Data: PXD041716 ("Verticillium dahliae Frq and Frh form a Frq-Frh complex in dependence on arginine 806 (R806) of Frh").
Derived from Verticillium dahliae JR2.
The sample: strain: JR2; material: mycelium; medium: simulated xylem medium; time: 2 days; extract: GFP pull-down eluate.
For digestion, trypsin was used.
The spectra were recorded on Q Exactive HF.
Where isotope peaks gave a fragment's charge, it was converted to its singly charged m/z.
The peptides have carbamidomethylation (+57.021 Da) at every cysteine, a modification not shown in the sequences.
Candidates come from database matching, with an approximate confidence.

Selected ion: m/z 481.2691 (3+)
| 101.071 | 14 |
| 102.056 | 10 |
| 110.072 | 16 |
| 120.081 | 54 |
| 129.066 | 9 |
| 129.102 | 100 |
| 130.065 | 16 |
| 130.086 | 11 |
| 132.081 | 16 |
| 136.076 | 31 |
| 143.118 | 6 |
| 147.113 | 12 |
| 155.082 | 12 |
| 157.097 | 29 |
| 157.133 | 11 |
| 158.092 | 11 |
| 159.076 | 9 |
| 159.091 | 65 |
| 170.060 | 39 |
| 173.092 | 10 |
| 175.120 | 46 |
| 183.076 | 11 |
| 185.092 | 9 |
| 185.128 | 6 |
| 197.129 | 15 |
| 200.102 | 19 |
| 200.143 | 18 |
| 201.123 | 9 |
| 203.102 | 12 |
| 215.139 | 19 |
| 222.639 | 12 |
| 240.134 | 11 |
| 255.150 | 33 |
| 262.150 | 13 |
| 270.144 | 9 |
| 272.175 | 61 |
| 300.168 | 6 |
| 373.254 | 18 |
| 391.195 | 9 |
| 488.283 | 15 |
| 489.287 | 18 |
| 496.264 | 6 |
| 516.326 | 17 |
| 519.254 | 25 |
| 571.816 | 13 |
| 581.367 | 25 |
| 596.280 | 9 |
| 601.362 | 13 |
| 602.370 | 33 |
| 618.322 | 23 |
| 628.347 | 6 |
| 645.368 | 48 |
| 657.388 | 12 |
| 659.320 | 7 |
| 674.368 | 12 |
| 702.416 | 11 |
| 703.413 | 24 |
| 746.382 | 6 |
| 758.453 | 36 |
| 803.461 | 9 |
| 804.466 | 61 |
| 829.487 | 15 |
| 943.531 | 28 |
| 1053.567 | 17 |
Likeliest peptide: WLAQNAIENVKR
Reliability: high
PTMs: none; Elemental formula: C64H104N20O18; Calculated mass: 1440.7837 Da; Matched intensity: 30%; Backbone bonds with an ion: 7 of 11; Protein's organism: Verticillium dahliae
Labelled peaks:
| 101.071 | 14 | Q immonium
| 102.056 | 10 | E immonium
| 110.072 | 16 | ?
| 120.081 | 54 | ?
| 129.066 | 9 | ?
| 129.102 | 100 | ?
| 130.065 | 16 | ?
| 130.086 | 11 | ?
| 132.081 | 16 | ?
| 136.076 | 31 | ?
| 143.118 | 6 | ?
| 147.113 | 12 | ?
| 155.082 | 12 | ?
| 157.097 | 29 | ?
| 157.133 | 11 | ?
| 158.092 | 11 | y(1)-NH3
| 159.076 | 9 | ?
| 159.091 | 65 | W immonium
| 170.060 | 39 | ?
| 173.092 | 10 | ?
| 175.120 | 46 | y(1)
| 183.076 | 11 | ?
| 185.092 | 9 | ?
| 185.128 | 6 | ?
| 197.129 | 15 | ?
| 200.102 | 19 | ?
| 200.143 | 18 | ?
| 201.123 | 9 | ?
| 203.102 | 12 | ?
| 215.139 | 19 | ?
| 222.639 | 12 | ?
| 240.134 | 11 | ?
| 255.150 | 33 | ?
| 262.150 | 13 | ?
| 270.144 | 9 | ?
| 272.175 | 61 | a(2)
| 300.168 | 6 | b(2)
| 373.254 | 18 | ?
| 391.195 | 9 | ?
| 488.283 | 15 | ?
| 489.287 | 18 | ?
| 496.264 | 6 | ?
| 516.326 | 17 | y(4)
| 519.254 | 25 | ?
| 571.816 | 13 | y(10)++
| 581.367 | 25 | ?
| 596.280 | 9 | b(5)-NH3
| 601.362 | 13 | ?
| 602.370 | 33 | ?
| 618.322 | 23 | ?
| 628.347 | 6 | ?
| 645.368 | 48 | y(5)
| 657.388 | 12 | ?
| 659.320 | 7 | ?
| 674.368 | 12 | ?
| 702.416 | 11 | ?
| 703.413 | 24 | ?
| 746.382 | 6 | ?
| 758.453 | 36 | y(6)
| 803.461 | 9 | ?
| 804.466 | 61 | ?
| 829.487 | 15 | y(7)
| 943.531 | 28 | y(8)
| 1053.567 | 17 | y(9)-H2O